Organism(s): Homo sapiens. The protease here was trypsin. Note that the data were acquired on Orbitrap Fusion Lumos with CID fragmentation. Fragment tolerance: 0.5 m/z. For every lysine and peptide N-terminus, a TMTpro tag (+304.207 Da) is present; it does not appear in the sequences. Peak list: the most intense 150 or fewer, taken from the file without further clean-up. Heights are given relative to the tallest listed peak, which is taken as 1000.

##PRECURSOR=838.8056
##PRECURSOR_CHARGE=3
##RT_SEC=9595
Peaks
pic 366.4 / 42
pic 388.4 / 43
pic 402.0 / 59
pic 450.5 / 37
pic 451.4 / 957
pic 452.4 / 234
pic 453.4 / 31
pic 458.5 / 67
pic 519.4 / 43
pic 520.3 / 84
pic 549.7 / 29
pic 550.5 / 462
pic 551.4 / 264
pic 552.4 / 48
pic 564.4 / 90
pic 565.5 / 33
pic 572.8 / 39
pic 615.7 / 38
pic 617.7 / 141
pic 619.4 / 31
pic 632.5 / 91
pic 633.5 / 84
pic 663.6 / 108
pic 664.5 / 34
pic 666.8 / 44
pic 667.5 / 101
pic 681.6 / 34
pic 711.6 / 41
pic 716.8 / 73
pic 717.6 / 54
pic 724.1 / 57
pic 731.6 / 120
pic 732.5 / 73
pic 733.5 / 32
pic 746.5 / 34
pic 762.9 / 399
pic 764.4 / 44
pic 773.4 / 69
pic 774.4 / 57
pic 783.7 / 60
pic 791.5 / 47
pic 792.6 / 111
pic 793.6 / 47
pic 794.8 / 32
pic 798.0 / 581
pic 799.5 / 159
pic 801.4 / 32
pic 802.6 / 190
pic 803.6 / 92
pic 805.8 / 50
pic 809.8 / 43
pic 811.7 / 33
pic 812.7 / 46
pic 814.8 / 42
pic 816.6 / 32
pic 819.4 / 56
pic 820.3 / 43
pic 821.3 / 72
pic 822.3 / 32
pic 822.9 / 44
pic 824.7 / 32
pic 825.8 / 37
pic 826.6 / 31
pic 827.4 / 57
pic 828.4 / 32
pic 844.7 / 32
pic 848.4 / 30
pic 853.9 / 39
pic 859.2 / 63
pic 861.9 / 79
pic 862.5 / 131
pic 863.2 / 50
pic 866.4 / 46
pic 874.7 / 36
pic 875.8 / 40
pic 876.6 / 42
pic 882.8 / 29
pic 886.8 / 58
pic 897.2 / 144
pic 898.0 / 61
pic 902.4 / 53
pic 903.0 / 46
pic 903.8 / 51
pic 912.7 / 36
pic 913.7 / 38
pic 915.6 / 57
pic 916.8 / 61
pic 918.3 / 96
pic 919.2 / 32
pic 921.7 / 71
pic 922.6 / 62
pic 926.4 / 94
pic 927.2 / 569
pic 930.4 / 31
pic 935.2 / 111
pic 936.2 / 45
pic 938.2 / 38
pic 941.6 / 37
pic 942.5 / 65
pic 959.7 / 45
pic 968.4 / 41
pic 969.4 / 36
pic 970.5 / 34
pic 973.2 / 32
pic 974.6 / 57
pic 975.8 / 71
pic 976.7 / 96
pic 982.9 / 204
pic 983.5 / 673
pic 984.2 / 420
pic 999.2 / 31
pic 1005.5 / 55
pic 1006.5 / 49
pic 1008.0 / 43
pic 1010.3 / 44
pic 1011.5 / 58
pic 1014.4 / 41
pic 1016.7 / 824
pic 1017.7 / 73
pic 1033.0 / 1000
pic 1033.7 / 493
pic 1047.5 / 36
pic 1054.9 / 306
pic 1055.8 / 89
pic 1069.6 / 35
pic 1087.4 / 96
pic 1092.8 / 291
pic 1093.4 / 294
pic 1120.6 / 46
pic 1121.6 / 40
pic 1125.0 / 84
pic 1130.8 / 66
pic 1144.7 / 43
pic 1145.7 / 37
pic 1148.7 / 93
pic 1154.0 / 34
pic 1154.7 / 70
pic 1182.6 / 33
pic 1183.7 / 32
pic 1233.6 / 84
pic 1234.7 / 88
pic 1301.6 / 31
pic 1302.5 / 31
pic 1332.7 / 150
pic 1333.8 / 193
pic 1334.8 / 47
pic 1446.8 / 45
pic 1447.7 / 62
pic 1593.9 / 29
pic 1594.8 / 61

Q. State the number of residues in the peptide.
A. The peptide has 16 residues.

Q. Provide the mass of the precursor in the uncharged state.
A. In daltons, 2513.395, from (m/z − 1.00728) × 3.

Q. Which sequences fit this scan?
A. FVPDLEDIVNFEELVK [99%]

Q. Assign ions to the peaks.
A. y1 at 451.4, y2 at 550.5, b8(2+) at 617.7, y8-H2O(2+) at 632.5, y3 at 663.6, y3+i at 664.5, y4 at 792.6, y4+i at 793.6, y5 at 921.7, b13(2+) at 926.4, b14(2+) at 983.5, b15(2+) at 1033.0, b7 at 1120.6, b7+i at 1121.6, b8 at 1233.6, b9 at 1332.7, b10 at 1446.8, b11 at 1593.9

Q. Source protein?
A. WASH complex subunit 4 (WASHC4, Q2M389), residues 943 to 958.